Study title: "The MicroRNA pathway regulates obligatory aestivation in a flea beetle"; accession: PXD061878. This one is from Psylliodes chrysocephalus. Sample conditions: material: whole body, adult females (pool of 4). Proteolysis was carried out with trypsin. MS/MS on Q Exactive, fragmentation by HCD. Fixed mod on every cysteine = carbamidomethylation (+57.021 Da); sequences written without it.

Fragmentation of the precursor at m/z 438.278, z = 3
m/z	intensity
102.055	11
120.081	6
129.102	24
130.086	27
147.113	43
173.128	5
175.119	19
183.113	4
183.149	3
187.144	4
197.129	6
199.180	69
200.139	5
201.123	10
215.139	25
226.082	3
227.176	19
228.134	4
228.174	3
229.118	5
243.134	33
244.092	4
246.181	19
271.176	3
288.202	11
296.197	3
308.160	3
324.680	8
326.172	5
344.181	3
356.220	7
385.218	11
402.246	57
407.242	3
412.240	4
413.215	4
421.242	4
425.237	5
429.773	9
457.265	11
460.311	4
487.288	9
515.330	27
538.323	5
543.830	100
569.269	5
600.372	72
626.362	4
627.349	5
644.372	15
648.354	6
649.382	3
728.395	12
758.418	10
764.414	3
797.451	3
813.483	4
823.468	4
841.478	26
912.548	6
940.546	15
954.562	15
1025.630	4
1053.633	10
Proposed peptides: {"ILLDRIETLVK": "almost certain, 99%"}
Molecular formula: C60H109N15O17 | Bond coverage: 8 of 10 | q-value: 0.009 | Protein match: Uncharacterized protein (PSYICH_LOCUS2143, A0A9P0CI49) | Position in protein: 121-131 | Species: Psylliodes chrysocephalus | Order taken from the database: R5-E7
Fragment ions: 147.113 [y1] | 246.181 [y2] | 460.311 [y4] | 429.773 [y7++] | 487.288 [y8++] | 543.830 [y9++] | 600.372 [y10++] | 227.176 [b2] | 954.562 [b8] | 129.102 [y1-H2O] | 130.086 [y1-NH3] | 199.180 [a2] | 187.144 [int(TL-CO)] | 197.129 [int(TL-H2O)] | 201.123 [int(LD-CO)] | 215.139 [int(TL)] | 229.118 [int(LD)] | 326.172 [int(IET-H2O)] | 344.181 [int(IET)] | 385.218 [int(LDR)] | 102.055 [imm E]
Probably co-isolated: LEITVNELNIR, 3+, precursor 438.59. Ions: 175.119 [y1] | 243.134 [b2] | 288.202 [y2] | 356.220 [b3] | 402.246 [y3] | 457.265 [b4] | 515.330 [y4] | 644.372 [y5] | 758.418 [y6]